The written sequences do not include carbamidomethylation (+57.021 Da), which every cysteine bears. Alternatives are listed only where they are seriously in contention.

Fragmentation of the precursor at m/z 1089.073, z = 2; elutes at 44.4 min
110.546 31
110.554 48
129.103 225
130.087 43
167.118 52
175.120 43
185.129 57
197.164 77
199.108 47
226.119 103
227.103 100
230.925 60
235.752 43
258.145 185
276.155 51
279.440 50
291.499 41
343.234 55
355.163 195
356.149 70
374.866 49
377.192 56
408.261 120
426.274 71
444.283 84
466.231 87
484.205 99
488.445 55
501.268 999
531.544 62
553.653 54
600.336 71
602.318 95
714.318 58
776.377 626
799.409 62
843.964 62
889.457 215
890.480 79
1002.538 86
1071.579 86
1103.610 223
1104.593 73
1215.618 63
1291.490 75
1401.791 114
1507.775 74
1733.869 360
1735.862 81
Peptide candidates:
1. KITTPEEQFTLISSTPQEK	confident
Chemical formula: C96H157N23O34; From protein: Alsin (ALS2, Q96Q42); Observed mass: 2176.131 Da; Residues the ladder does not order: K1-T3, P5-E6, Q8-F9, P16-Q17, E18-K19
Peak annotations: 276.155 y2+, 501.268 y4+, 602.318 y5+, 776.377 y7+, 889.457 y8+, 1002.538 y9+, 1103.610 y10+, 1507.775 y13+, 1733.869 y15+, 343.234 b3+, 444.283 b4+, 799.409 b7+, 129.103 y1-H2O+, 130.087 y1-NH3+, 258.145 y2-H2O+, 426.274 b4-H2O+, 199.108 int TP, 226.119 int PQ, 227.103 int PE, 355.163 int PQE, 356.149 int PEE, 484.205 int PEEQ

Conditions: Taxon: Homo sapiens. Ion dissociation was performed by HCD.